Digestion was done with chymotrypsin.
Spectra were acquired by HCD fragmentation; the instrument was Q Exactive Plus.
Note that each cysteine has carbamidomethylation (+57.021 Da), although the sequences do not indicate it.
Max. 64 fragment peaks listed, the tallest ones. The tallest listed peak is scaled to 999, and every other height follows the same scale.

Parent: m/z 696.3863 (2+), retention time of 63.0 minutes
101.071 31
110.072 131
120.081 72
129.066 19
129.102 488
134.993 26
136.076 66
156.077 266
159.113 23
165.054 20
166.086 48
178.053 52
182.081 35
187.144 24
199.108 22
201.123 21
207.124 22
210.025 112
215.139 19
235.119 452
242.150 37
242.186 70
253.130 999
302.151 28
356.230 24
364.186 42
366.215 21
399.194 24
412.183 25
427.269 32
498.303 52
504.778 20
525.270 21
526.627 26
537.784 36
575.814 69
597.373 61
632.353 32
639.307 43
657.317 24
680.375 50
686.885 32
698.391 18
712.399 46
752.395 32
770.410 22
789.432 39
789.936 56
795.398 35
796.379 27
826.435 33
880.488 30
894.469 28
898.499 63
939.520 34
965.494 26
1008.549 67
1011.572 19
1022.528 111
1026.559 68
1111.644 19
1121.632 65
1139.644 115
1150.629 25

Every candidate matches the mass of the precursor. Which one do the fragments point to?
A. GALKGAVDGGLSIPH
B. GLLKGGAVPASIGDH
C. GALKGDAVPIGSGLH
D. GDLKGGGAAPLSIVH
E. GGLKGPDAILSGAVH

GALKGAVDGGLSIPH, option A. Matching the b and y ions to the spectrum gives 20 for A, 3 for B, 11 for C, 2 for D and 2 for E.

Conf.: almost certain, 99%
Peak annotations: 101.071 = a2 | 110.072 = imm. H | 129.066 = b2 | 156.077 = y1 | 201.123 = int. LS | 235.119 = y2-H2O | 242.150 = b3 | 242.186 = int. LK | 253.130 = y2 | 356.230 = int. KGAV | 366.215 = y3 | 427.269 = b5 | 498.303 = b6 | 504.778 = b12-H2O²⁺ | 575.814 = y12²⁺ | 597.373 = b7 | 632.353 = y13²⁺ | 680.375 = y7 | 712.399 = b8 | 752.395 = b9-NH3 | 795.398 = y8 | 826.435 = b10 | 894.469 = y9 | 939.520 = b11 | 1008.549 = b12-H2O | 1022.528 = y11 | 1026.559 = b12 | 1111.644 = a13 | 1121.632 = b13-H2O | 1139.644 = b13 | 1150.629 = y12